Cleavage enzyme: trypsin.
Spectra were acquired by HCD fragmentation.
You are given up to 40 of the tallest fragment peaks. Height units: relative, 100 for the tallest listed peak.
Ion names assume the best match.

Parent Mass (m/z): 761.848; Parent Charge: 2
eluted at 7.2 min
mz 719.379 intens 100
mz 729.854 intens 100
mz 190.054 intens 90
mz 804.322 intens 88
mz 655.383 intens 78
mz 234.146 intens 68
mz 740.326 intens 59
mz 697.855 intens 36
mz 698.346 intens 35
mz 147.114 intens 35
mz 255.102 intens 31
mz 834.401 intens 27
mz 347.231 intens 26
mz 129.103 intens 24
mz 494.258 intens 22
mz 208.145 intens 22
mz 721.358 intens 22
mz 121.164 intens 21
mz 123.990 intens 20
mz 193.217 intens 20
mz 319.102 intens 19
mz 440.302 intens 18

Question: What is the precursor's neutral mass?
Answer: That works out to 1521.681 Da: (m/z − 1.00728) × 2.

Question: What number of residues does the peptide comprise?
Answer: 12 residues in total.

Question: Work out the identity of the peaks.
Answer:
- y1-H2O, 129.10
- y1, 147.11
- b1, 190.05
- y2, 234.15
- b2, 319.10
- y3, 347.23
- y6-CH4SO, 655.38
- y6, 719.38
- precursor-CH4SO 2+, 729.85
- b6-CH4SO, 740.33
- b6, 804.32
- y7, 834.40

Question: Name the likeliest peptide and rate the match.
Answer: [Acetyl]-M[Oxidation]EQNKDPQM[Oxidation]ISK
Certainty: 0.99

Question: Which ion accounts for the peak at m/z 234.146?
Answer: The ion at m/z 234.146 is y2, corresponding to the last 2 residues (SK), charge 1+.

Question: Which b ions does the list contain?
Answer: b1, b2 and b6.

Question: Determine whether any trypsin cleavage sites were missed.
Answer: 1 altogether: after K5.

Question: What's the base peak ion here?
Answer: You are looking at y6 at m/z 719.379, which corresponds to the last 6 residues (PQMISK), charge 1+.